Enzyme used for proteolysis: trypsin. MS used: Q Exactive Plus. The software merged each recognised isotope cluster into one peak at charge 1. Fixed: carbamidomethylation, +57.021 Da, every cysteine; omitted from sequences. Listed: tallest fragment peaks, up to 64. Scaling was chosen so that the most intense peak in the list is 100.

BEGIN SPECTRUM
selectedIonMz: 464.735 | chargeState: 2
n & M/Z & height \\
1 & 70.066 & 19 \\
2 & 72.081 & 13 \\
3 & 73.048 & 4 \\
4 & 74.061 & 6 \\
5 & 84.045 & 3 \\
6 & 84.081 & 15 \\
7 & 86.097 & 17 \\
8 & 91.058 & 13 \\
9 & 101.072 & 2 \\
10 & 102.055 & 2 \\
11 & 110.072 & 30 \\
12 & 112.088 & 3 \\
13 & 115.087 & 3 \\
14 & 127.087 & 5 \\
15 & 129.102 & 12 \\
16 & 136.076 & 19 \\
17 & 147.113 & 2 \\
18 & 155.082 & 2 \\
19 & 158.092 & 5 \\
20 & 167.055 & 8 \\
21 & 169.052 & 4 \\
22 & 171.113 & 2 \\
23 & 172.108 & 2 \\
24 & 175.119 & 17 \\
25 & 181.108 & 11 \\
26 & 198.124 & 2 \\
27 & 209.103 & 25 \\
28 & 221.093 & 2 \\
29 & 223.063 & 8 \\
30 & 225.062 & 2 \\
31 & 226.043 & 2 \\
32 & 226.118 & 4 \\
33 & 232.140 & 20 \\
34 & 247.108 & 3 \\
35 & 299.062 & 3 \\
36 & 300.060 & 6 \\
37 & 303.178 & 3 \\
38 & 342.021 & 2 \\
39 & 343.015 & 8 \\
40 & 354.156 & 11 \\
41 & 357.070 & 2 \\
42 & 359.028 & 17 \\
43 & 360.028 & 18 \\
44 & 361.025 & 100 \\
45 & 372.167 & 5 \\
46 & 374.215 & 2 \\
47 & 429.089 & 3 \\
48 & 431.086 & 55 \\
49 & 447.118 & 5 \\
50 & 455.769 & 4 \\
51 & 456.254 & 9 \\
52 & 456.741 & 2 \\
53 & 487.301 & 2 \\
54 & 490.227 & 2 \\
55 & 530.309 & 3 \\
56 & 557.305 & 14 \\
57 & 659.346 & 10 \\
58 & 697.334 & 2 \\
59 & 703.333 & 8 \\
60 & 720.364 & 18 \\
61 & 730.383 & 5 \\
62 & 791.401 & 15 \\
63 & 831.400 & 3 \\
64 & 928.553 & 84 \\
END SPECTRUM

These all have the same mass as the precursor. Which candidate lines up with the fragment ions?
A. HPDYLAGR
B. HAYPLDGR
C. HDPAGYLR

The answer is B. Count the b and y ions that match: 5 for A, 8 for B and 2 for C.

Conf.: almost certain
Peak assignments:
70.066,imm. P
86.097,imm. L/I
110.072,imm. H
112.088,imm. R-NH3
136.076,imm. Y
158.092,y1-NH3
175.119,y1
181.108,a2
209.103,b2
232.140,y2
354.156,b3-H2O
372.167,b3
557.305,y5
697.334,b6
703.333,y6-NH3
720.364,y6
791.401,y7